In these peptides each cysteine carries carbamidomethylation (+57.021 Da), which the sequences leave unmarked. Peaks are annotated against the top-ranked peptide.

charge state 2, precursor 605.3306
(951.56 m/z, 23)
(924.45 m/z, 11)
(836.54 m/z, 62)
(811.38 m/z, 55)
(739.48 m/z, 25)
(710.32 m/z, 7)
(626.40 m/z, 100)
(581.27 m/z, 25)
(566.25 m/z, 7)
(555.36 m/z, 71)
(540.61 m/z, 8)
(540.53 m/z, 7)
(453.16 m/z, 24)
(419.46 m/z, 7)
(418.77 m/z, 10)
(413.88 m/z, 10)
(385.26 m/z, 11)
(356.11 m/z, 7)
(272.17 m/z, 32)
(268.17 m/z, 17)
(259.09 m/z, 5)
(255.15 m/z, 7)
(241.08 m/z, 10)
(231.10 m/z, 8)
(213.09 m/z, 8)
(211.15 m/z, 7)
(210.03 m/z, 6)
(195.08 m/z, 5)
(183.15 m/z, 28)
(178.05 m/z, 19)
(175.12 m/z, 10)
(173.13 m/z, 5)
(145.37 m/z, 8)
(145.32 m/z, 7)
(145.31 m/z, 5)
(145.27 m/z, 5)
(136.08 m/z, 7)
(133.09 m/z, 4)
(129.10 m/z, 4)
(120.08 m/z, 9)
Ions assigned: 175.12 -> y1, 272.17 -> y2, 385.26 -> y3, 555.36 -> y5, 626.40 -> y6, 739.48 -> y7, 836.54 -> y8, 418.77 -> y8²⁺, 951.56 -> y9, 259.09 -> b2, 255.15 -> y2-NH3, 241.08 -> b2-H2O, 356.11 -> b3-H2O, 453.16 -> b4-H2O, 566.25 -> b5-H2O, 231.10 -> a2, 183.15 -> internal-PL-CO, 211.15 -> internal-PL, 213.09 -> internal-DP
Shortlist:
1. EEDPLAGIIPR | very strong
Mods: none
Monoisotopic mass: 1208.6401 Da
Precursor error: +5.4 ppm
Bonds covered: 8 of 10
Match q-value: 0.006
Protein match: Kinesin-like protein KIF11 (KIF11, P52732)
Organism: Homo sapiens
Neutral mass: 1208.647 Da
Order taken from the database: G7-I8

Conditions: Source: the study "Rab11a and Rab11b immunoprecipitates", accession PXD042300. The analysed material came from Homo sapiens. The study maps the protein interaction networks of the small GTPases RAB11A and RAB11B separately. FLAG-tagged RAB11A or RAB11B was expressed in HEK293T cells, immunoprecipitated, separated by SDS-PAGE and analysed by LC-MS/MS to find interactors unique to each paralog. Conditions of this sample: strain: HEK293T; material: cell lysate immunoprecipitate; genotype: transient overexpression of 3xFLAG-RAB11A; treatment: pull-down bait: FLAG-RAB11A; extract: anti-FLAG M2 immunoprecipitate, SDS-PAGE in-gel trypsin digest. For digestion, trypsin was used. The fragmentation method was HCD, and the measurements were made on Q Exactive HF.